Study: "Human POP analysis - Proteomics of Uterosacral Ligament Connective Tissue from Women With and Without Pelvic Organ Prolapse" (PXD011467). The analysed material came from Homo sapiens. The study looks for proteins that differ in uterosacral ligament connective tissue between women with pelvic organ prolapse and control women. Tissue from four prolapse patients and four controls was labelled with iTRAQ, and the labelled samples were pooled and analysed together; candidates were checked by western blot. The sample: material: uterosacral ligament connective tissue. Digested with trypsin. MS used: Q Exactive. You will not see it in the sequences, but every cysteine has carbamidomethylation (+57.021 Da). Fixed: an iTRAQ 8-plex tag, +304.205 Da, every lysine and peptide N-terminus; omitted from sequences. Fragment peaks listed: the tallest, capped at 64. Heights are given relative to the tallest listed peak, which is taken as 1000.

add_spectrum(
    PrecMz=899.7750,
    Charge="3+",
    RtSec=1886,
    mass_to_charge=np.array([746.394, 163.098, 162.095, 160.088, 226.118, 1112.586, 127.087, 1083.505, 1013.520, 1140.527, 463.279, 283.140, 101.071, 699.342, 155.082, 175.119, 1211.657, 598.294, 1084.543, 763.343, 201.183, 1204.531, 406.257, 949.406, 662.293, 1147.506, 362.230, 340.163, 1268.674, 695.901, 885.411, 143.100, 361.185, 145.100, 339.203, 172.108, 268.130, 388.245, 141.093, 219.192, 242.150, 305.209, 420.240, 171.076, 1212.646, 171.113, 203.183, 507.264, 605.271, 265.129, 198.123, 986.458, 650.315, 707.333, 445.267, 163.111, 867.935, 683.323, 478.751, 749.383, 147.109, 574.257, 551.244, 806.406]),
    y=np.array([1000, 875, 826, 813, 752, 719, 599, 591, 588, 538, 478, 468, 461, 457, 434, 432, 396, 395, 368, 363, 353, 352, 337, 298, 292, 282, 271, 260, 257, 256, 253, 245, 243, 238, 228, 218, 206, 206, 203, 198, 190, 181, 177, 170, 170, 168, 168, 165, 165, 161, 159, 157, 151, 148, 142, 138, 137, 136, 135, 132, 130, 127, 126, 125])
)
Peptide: TGP[Oxidation]P[Oxidation]GPP[Oxidation]GVVGPQGPTGETGPM[Oxidation]GER (0.40); TGP[Oxidation]P[Oxidation]GPP[Oxidation]GVVGPQGPTGETGP[Oxidation]MGER (0.30); something unlisted (0.30)
The fragments leave the site open.
Annotation for the first candidate: Q immonium 101.07, y1 175.12, P[Oxidation]GP internal 268.13, GPQ internal 283.14, GPQG internal 340.16, y3 361.19, b1 406.26, b2-H2O 445.27, b2 463.28, P[Oxidation]P[Oxidation]GPP[Oxidation]G internal 551.24, y11 2+ 574.26, y6-CH4SO 598.29, y5 605.27, y6 662.29, y7-CH4SO 699.34, b5 746.39, y7 763.34, y9-CH4SO 885.41, y9 949.41, y10-CH4SO 986.46, b8 1013.52, y11-CH4SO 1083.51, b9 1112.59, y12-CH4SO 1140.53, y11 1147.51, y12 1204.53, b10 1211.66, b11 1268.67